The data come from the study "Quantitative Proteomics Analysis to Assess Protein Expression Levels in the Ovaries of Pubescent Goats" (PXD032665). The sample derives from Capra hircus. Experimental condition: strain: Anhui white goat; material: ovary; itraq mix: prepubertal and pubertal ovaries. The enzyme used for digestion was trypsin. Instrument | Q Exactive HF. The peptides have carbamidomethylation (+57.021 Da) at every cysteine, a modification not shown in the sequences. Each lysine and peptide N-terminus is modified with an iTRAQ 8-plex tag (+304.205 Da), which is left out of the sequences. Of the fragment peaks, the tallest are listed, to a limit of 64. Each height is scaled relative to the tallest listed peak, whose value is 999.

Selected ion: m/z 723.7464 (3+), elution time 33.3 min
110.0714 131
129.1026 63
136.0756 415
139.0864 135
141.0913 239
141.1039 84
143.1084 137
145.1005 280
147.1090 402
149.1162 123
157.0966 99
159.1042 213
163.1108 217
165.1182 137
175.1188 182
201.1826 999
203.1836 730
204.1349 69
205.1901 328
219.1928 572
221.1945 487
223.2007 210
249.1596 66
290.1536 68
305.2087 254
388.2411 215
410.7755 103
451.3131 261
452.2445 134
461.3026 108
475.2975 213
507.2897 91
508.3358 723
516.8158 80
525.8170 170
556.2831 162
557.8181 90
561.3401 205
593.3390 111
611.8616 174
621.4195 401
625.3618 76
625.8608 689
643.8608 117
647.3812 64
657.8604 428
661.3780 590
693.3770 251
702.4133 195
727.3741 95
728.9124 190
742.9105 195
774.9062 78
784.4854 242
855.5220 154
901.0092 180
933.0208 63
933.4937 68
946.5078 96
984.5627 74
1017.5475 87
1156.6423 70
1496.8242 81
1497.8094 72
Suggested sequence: M(ox)KETAEAYLGK (99%)
Mods: oxidation on M1
Formula: C75[13C]21H161N22[15N]3O28S
Error: -4.9 ppm
Matched intensity: 28%
Backbone bonds with an ion: 9 of 10
Organism: Capra hircus
Observed mass: 2168.217 Da
Labelled peaks: imm(Y) (136.0756), cleaved tag (305.2087), y1 (451.3131), b1 (452.2445), b3^2 (507.2897), y2 (508.3358), b4^2 (557.8181), b5^2 (593.3390), y3 (621.4195), b6^2 (657.8604), b7^2 (693.3770), prec-64^3 (702.4133), b8^2 (774.9062), y4 (784.4854), y5 (855.5220), y6 (984.5627), y8 (1156.6423)